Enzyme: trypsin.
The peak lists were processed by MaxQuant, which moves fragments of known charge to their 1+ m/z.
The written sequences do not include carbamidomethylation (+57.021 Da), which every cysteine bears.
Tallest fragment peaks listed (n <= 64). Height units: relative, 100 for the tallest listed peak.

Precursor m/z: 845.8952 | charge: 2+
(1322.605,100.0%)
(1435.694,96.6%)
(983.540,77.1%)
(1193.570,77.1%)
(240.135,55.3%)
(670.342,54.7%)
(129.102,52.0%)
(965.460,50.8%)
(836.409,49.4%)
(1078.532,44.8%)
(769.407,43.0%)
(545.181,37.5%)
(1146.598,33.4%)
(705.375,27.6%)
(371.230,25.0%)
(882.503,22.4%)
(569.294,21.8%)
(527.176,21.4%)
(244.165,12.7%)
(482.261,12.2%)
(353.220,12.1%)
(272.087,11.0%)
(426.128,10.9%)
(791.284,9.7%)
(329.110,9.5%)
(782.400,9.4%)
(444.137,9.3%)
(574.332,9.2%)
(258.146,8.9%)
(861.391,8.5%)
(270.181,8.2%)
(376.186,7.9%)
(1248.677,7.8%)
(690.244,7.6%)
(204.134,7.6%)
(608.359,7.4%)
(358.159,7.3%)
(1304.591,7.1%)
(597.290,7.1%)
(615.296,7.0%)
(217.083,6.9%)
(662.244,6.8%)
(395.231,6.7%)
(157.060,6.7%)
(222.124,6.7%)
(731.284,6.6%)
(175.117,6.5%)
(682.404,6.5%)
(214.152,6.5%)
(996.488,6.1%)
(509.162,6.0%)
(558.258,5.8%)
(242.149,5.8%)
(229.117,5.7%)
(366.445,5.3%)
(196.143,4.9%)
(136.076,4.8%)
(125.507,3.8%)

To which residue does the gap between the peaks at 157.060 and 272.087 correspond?
The observed gap, 115.027, agrees with the residue mass of aspartate (D), 115.027.

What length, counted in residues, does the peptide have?
15 residues.

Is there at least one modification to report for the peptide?
Yes (formylation on the N-terminus).

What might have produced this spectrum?
[Formyl]-QDGDTYTLVTSSTFK (prob. 90%)

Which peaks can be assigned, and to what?
y9 (983.540), y6 (670.342), y1-H2O (129.102), y7 (769.407), b5 (545.181), y10 (1146.598), y8 (882.503), y5 (569.294), b5-H2O (527.176), y4 (482.261), b2 (272.087), b4-H2O (426.128), b7-H2O (791.284), b3 (329.110), b4 (444.137), b6-H2O (690.244), y3 (395.231), b1 (157.060), Y immonium (136.076)

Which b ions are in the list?
b1, b2, b3, b4 and b5.

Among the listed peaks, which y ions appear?
y3, y4, y5, y6, y7, y8, y9 and y10.

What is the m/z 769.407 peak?
Ion: y7. m/z: 769.407. Corresponds to the last 7 residues (VTSSTFK), charge 1+.

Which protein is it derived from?
Fatty acid-binding protein, muscle (LOC113493519, A0A7E5VGA5, Trichoplusia ni), residues 44 to 58.